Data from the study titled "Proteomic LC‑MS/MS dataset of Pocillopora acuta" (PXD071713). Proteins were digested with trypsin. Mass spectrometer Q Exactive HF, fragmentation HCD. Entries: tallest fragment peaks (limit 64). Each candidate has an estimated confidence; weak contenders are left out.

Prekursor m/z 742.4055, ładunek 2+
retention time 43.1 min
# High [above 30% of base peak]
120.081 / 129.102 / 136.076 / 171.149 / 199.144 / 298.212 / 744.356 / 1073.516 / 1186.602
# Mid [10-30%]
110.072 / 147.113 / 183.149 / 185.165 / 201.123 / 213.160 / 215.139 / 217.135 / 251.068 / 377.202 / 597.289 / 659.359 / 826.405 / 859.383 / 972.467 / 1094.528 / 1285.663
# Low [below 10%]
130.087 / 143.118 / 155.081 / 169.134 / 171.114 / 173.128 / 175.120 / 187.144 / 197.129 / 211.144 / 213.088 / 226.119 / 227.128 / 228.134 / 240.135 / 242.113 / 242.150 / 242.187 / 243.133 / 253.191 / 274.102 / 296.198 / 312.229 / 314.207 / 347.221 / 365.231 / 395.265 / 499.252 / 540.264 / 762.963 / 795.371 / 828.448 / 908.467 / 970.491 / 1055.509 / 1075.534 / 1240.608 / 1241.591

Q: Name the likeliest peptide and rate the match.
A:
#1 VVVLTLDFGYTEK (99%)

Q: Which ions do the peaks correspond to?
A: 199.144 (b2) | 129.102 (y1-H2O) | 171.149 (a2) | 120.081 (imm F) | 1073.516 (y9) | 298.212 (b3) | 744.356 (y6) | 136.076 (imm Y) | 1186.602 (y10) | 859.383 (y7) | 972.467 (y8) | 185.165 (VL-CO internal) | 1285.663 (y11) | 597.289 (y5) | 377.202 (y3) | 213.160 (VL internal) | 215.139 (LT internal) | 147.113 (y1) | 197.129 (LT-H2O internal) | 187.144 (LT-CO internal) | 540.264 (y4) | 296.198 (VLT-H2O internal) | 314.207 (VLT internal) | 130.087 (y1-NH3) | 312.229 (VVL internal) | 1055.509 (y9-H2O)

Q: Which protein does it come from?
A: Uncharacterized protein (pdam_00015710, A0A3M6TVH5, Pocillopora damicornis), residues 288 to 300.

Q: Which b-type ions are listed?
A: b2 and b3.

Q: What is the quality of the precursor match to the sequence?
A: By calculation the m/z is 742.4058, which means an error of -0.4 ppm.